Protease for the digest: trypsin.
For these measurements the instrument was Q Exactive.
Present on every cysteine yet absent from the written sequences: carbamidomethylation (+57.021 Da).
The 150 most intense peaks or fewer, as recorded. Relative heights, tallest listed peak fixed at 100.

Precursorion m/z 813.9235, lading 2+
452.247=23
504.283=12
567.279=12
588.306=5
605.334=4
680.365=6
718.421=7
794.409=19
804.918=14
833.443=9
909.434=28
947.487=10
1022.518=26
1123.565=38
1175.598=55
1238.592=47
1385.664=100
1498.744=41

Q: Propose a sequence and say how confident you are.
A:
#1 KLFDTIDNLDYAAK (prob. 0.99)

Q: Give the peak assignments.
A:
y4 452.247
b4 504.283
y5 567.279
b10^2+ 588.306
b5 605.334
y6 680.365
b6 718.421
y7 794.409
parent-18^2+ 804.918
b7 833.443
y8 909.434
b8 947.487
y9 1022.518
y10 1123.565
b10 1175.598
y11 1238.592
y12 1385.664
y13 1498.744